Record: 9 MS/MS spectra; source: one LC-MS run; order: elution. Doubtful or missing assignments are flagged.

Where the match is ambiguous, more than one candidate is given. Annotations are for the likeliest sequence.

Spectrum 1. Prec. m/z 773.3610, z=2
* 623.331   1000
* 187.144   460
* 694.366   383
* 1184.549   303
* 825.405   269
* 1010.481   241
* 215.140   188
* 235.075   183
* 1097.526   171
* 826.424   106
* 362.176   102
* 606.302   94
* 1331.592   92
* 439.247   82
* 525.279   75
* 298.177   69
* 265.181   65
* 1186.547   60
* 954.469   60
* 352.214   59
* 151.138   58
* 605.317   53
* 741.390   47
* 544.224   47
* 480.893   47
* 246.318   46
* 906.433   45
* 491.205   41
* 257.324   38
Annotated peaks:
mz,ion
623.33,y6
187.14,a2
694.37,y7
1184.55,y12
825.41,y8
1010.48,y10
215.14,b2
235.08,int. M(ox)S
1097.53,y11
362.18,b3
606.30,y6-NH3
1331.59,y13
439.25,y4
298.18,b3-CH4SO
265.18,y2
352.21,y3
151.14,y1
605.32,y6-H2O
ID: TLM(ox)SSGQMAPSSSNK(+4)
Probability: 99%
Molecular formula: C60H100[2H]4N18O25S2
Calculated monoisotopic mass: 1544.7113 Da
Precursor error: -2.5 ppm
Explained intensity: 86%
Taxon: Homo sapiens
Precursor neutral mass: 1544.707 Da

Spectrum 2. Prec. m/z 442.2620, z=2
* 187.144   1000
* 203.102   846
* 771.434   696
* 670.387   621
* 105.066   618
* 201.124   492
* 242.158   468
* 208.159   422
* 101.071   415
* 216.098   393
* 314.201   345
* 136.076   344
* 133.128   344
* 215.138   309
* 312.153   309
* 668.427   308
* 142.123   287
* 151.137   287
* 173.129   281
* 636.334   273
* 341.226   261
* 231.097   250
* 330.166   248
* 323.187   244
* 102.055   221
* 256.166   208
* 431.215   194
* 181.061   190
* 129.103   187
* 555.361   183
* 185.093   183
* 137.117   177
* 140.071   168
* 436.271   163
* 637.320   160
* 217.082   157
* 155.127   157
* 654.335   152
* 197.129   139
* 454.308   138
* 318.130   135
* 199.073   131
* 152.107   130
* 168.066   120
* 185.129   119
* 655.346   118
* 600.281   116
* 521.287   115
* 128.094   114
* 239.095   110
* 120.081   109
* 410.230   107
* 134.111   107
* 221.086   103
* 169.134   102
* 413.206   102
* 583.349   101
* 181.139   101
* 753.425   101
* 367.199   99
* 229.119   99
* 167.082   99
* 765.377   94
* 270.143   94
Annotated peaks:
mz,ion
101.07,imm(Q)
216.10,b2
314.20,y2
136.08,imm(Y)
133.13,y1-H2O
668.43,y6
151.14,y1
199.07,b2-NH3
134.11,y1-NH3
ID: SQALAVYK(+4)
Probability: 30%
Precursor neutral mass: 882.509 Da

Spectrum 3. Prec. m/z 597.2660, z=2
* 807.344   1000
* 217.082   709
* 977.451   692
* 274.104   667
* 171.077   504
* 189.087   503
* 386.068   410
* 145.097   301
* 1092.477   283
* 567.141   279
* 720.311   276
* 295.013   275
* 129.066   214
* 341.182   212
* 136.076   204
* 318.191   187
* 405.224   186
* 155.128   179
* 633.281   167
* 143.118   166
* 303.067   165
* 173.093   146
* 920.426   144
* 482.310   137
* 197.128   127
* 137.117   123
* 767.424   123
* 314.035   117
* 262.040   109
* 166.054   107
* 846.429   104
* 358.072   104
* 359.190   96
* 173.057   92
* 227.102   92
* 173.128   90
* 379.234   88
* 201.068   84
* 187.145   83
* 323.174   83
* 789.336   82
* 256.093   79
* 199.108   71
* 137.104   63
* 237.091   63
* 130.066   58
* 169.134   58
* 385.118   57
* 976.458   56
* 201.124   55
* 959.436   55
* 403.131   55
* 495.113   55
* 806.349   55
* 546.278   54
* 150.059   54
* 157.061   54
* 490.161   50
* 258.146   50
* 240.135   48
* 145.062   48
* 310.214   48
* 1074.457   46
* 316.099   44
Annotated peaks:
mz,ion
807.34,y6
217.08,b2
977.45,y8
274.10,b3
189.09,a2
1092.48,y9
720.31,y5
136.08,imm(Y)
318.19,y2
405.22,y3
155.13,y1
633.28,y4
920.43,y7
137.12,y1-H2O
173.06,int. DG
173.13,int. LS-CO
789.34,y6-H2O
256.09,b3-H2O
385.12,int. SSC[+125.0477]-H2O
201.12,int. LS
959.44,y8-H2O
403.13,int. SSC[+125.0477]
490.16,int. SSC[+125.0477]S
258.15,int. GLS
240.14,int. GLS-H2O
145.06,int. DG-CO
1074.46,y9-H2O
316.10,int. SC[+125.0477]
ID: TDGLSSC[+125.0477]SYK[+8.0142]
Probability: 90%
Taxon: Homo sapiens
Precursor neutral mass: 1192.517 Da

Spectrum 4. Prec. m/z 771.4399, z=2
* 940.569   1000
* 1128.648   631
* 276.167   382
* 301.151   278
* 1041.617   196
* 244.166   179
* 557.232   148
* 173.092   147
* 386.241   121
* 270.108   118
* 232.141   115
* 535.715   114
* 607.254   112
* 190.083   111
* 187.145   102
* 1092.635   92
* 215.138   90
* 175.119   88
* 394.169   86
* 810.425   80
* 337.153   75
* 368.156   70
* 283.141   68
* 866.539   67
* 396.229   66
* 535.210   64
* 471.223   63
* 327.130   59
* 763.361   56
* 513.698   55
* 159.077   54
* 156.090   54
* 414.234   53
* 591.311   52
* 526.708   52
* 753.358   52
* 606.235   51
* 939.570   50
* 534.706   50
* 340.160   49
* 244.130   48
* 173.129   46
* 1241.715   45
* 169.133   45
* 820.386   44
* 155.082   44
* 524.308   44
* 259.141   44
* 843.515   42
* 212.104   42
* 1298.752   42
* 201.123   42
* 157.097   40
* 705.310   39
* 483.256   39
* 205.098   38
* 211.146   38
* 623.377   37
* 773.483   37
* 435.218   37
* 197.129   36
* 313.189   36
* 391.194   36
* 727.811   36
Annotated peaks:
mz,ion
940.57,y10
1128.65,y12
301.15,b4
1041.62,y11
173.09,b2
386.24,a5
283.14,b4-H2O
396.23,b5-H2O
414.23,b5
244.13,b3
173.13,int. IS-CO
169.13,int. PV-CO
155.08,b2-H2O
843.52,y9
1298.75,y14
201.12,int. IS
483.26,b6-H2O
197.13,int. PV
313.19,int. AAGI
ID: TAAGISTPAPVAGLGPR(+6)
Probability: 90%
Molecular formula: C61[13C]6H114N20O21
Calculated monoisotopic mass: 1540.8669 Da
Precursor error: -1.1 ppm
Explained intensity: 47%
Taxon: Homo sapiens
Precursor neutral mass: 1540.865 Da

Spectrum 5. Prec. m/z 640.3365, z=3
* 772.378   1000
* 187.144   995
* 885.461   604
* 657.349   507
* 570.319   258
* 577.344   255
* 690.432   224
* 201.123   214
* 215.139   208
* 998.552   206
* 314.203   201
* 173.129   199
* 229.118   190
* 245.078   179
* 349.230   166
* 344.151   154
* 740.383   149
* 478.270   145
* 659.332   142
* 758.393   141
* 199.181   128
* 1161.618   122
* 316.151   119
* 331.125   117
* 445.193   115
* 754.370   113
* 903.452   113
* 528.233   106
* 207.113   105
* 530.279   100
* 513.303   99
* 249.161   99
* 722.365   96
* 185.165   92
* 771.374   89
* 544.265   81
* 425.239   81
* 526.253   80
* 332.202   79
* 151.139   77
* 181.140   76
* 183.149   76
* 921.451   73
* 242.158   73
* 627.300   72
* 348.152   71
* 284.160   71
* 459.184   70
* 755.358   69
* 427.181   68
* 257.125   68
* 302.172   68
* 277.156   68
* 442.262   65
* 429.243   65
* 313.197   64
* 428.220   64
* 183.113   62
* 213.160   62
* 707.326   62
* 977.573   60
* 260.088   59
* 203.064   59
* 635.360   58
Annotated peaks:
mz,ion
772.38,y7
187.14,a2
885.46,y8
657.35,y6
570.32,y5
201.12,int. LS
215.14,b2
998.55,y9
314.20,y2
173.13,int. LS-CO
229.12,int. LD
245.08,int. DE
740.38,b7-H2O
659.33,b6
758.39,b7
1161.62,y10
316.15,int. SLD
331.13,int. DSGA
445.19,int. SLDE
754.37,y7-H2O
903.45,b8-H2O
530.28,b5
513.30,y4
249.16,int. YL-CO
425.24,y3-NH3
151.14,y1
921.45,b8
284.16,b3-H2O
755.36,y7-NH3
257.13,int. GAQ
302.17,b3
277.16,int. YL
442.26,y3
183.11,int. LS-H2O
260.09,int. DSG
ID: TLSLDEVYLIDSGAQYK(+4)
Probability: 99%
Molecular formula: C86H131[2H]4N19O30
Calculated monoisotopic mass: 1917.9873 Da
Precursor error: +0.2 ppm
Explained intensity: 71%
Taxon: Homo sapiens
Precursor neutral mass: 1917.988 Da

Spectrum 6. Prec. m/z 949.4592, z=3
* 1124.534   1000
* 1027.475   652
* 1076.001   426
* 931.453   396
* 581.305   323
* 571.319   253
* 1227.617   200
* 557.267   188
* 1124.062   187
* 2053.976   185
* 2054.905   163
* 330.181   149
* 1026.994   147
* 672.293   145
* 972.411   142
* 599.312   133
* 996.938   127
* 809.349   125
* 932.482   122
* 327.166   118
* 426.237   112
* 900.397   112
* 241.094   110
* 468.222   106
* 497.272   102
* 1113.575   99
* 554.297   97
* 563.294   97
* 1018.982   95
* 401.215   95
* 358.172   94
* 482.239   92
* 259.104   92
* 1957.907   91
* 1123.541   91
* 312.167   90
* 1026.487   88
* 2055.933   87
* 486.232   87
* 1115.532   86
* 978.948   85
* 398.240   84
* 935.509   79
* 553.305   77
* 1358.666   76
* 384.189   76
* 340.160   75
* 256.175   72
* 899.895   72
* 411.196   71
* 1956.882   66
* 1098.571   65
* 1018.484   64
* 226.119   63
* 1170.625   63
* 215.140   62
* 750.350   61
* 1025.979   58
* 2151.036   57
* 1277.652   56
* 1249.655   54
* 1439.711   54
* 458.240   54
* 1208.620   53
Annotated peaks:
mz,ion
1124.53,y19++
1027.48,y17++
1076.00,y18++
581.31,b8-H2O
571.32,a8
557.27,y5
330.18,a5
672.29,y6
972.41,y8
599.31,b8
809.35,y7
241.09,b4-H2O
468.22,b7-H2O
358.17,b5
482.24,y4-H2O
259.10,b4
486.23,b7
1115.53,y19-H2O++
978.95,y16++
340.16,b5-H2O
256.18,y2
411.20,b6-H2O
1956.88,y16
458.24,a7
ID: GGSGVAGLPPPPWAETTWIYHDGEDTK(+8)
Probability: 90%
Molecular formula: C123[13C]6H184N30[15N]2O41
Calculated monoisotopic mass: 2845.3439 Da
Precursor error: +4.2 ppm
Explained intensity: 53%
Taxon: Homo sapiens
Precursor neutral mass: 2845.356 Da

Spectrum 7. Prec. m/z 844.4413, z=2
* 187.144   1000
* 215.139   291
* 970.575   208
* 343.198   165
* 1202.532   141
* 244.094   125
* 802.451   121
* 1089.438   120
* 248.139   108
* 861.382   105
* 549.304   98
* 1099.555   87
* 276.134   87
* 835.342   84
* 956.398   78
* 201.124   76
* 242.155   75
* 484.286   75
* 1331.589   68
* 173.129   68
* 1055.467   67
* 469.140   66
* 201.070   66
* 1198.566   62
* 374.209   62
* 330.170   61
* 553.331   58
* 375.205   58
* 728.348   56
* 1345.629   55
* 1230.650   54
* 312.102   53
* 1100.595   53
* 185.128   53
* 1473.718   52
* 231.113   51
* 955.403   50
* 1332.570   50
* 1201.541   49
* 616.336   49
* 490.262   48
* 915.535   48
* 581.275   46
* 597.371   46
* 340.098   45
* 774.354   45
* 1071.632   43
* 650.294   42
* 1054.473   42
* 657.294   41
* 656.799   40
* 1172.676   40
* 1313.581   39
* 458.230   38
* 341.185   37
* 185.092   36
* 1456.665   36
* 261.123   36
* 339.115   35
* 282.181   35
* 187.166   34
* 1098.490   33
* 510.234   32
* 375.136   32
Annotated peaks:
mz,ion
187.14,a2
215.14,b2
970.58,y8
242.16,y2
484.29,y4
374.21,int. PYL
330.17,b3
1230.65,y10
1473.72,y12
616.34,int. PYLIE
597.37,y5
458.23,b4
375.14,int. DQM
ID: TLDQMEPYLIELSK(+8)
Probability: 99%
Molecular formula: C69[13C]6H122N14[15N]2O25S
Calculated monoisotopic mass: 1686.8630 Da
Precursor error: +3.0 ppm
Explained intensity: 39%
Taxon: Homo sapiens
Precursor neutral mass: 1686.868 Da

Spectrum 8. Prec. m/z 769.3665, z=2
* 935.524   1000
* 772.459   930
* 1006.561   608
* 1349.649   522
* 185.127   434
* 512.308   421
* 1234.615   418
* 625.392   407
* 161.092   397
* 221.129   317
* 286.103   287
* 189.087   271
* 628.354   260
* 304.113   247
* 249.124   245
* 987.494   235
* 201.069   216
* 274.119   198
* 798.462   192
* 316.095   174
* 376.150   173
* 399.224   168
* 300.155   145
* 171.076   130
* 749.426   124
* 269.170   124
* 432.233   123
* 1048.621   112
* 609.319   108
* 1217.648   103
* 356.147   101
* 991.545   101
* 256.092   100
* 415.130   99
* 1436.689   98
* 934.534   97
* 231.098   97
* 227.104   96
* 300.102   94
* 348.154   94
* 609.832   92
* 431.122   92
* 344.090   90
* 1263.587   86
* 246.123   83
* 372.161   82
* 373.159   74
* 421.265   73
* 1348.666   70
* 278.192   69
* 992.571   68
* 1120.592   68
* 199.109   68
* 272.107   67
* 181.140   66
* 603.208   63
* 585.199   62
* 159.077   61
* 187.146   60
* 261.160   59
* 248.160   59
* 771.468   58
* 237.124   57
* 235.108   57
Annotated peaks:
mz,ion
935.52,y7
772.46,y6
1006.56,y8
1349.65,y10
185.13,y1
512.31,y4
1234.62,y9
625.39,y5
161.09,a2
286.10,b3-H2O
189.09,b2
304.11,b3
316.10,int. DC[+125.0477]-CO
399.22,y3
300.16,y2
171.08,b2-H2O
415.13,int. DC[+125.0477]A
1436.69,y11
300.10,int. C[+125.0477]A
431.12,int. SDC[+125.0477]
344.09,int. DC[+125.0477]
272.11,int. C[+125.0477]A-CO
603.21,b5
585.20,b5-H2O
261.16,int. FI
235.11,int. AY
ID: TSDC[+125.0477]AYFILVDR[+10.0083]
Probability: 90%
Taxon: Homo sapiens
Precursor neutral mass: 1536.718 Da

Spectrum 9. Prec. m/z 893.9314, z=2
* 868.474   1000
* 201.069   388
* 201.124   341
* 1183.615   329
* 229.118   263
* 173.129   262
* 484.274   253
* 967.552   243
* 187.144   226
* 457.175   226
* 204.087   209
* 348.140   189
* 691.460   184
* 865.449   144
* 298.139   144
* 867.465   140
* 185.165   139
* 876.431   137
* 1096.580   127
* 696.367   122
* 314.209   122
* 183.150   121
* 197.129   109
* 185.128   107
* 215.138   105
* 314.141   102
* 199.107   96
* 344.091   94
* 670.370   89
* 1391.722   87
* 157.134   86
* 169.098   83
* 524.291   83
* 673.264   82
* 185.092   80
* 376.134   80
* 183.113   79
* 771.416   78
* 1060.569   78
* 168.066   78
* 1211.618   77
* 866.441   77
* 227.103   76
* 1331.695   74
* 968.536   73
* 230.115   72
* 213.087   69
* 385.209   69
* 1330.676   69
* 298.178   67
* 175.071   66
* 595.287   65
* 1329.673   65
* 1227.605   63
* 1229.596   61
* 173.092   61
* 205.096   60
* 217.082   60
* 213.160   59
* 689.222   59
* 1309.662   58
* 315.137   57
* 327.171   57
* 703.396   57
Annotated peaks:
mz,ion
868.47,y8
201.12,a2
1183.62,y11
229.12,b2
484.27,y4
967.55,y9
457.18,b3
1096.58,y10
670.37,y6
673.26,b5-H2O
771.42,y7
385.21,int. VPTS
1330.68,y12
298.18,int. VPT
ID: IDC[+125.0477]FSEVPTSVFGEK[+4.0251]
Probability: 90%
Taxon: Homo sapiens
Precursor neutral mass: 1785.848 Da

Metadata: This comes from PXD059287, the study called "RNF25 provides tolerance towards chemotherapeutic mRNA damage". This sample is of Homo sapiens origin. Proteins were subjected to digestion with trypsin. Spectra from Q Exactive Plus, fragmentation method HCD.